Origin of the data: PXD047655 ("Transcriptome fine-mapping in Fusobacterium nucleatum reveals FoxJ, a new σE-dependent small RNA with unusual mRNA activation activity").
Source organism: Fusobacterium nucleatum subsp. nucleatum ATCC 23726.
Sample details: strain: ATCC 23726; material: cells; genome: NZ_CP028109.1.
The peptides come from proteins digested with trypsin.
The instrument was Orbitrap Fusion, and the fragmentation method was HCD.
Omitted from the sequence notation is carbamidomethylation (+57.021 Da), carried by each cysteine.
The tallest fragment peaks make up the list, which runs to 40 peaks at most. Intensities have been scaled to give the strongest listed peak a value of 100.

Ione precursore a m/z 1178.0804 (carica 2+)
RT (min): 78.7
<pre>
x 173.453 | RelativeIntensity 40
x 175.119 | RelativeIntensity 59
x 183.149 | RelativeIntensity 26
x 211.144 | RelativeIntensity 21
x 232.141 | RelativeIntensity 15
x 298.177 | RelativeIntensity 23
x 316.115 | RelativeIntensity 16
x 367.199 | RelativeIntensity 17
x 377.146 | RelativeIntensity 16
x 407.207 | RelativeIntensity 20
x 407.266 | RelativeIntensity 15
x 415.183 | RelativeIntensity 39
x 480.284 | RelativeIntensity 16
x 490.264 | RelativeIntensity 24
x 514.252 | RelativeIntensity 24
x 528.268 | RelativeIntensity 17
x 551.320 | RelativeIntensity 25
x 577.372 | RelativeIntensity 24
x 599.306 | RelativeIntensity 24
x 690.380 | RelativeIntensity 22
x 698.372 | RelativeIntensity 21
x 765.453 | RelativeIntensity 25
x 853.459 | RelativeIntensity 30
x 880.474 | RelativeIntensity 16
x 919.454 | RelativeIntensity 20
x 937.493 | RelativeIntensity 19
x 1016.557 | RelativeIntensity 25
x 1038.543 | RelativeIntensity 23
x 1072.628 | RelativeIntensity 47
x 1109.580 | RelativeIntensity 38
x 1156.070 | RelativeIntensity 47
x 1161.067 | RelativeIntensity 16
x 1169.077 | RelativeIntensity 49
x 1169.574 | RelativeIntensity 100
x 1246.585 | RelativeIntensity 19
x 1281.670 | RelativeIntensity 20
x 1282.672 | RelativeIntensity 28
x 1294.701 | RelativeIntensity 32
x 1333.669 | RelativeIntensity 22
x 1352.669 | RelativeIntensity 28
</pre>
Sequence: PLSYGGSQGRNEATGFGVAVTMR
Conf.: high
Mods: none
Chemical formula: C100H159N31O33S
Calculated mass: 2354.1437 Da
Intensity explained: 41%
Cleavages seen: 10 of 22
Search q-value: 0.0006
From protein: Glutamate dehydrogenase (gluD, D5RE87)
Taxon: Fusobacterium nucleatum
Precursor neutral mass: 2354.146 Da
Residues whose order the peaks leave open: P1-L2, Y4-G5, G6-R10, N11-E12, F16-V20, T21-M22
Identified fragments: 175.119 y1 | 183.149 a2 | 211.144 b2 | 298.177 b3 | 407.207 y3 | 880.474 y8 | 919.454 y18^2 | 937.493 y9 | 1038.543 y10 | 1109.580 y11 | 1169.077 prec-H2O^2 | 1169.574 prec-NH3^2 | 1246.585 b12 | 1352.669 y13